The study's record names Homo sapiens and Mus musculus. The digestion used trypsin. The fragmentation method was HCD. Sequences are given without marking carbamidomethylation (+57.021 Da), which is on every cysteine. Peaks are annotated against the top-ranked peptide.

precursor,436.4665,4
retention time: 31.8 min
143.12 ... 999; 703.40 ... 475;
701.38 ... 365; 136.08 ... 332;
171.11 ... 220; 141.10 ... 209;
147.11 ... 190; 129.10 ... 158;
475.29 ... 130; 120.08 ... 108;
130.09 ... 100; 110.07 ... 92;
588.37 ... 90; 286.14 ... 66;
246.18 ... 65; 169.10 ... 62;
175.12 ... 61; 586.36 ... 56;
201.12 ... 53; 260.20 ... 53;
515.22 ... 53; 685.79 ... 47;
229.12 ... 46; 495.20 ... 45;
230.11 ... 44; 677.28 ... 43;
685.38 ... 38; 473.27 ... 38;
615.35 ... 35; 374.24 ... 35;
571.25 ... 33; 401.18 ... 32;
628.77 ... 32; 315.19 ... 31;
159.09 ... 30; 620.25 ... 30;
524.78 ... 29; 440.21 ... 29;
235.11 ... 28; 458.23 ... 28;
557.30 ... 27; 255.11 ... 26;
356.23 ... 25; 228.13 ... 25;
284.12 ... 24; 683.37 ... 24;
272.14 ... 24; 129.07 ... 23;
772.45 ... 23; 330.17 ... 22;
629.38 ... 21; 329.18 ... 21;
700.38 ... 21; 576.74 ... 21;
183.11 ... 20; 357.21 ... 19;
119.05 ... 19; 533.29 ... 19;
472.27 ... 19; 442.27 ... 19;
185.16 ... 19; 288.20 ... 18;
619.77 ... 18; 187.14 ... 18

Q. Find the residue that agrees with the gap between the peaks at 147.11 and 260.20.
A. Observed 113.09, residue mass 113.08, matched to leucine or isoleucine (L/I).

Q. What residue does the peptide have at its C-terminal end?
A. The residue is lysine (K).

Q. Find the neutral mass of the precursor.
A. Subtract 1.00728 from the m/z and multiply the result by 4: 1741.837 Da.

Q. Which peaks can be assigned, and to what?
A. 147.11 y1; 260.20 y2; 187.14 y3++; 533.29 y9++; 272.14 b2; 401.18 b3; 515.22 b4; 628.77 b10++; 685.79 b11++; 129.10 y1-H2O; 130.09 y1-NH3; 524.78 y9-NH3++; 255.11 b2-NH3; 495.20 b8-NH3++; 576.74 b9-NH3++; 619.77 b10-H2O++; 620.25 b10-NH3++; 677.28 b11-NH3++; 136.08 immonium Y

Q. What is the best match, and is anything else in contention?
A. {"DRENYDRGYSNLLK": "secure, 99%"}
Further peaks fit a co-eluting peptide: GIDLTQVK (2+), giving 171.11 b2; 246.18 y2; 286.14 b3; 374.24 y3; 475.29 y4; 588.37 y5; 703.40 y6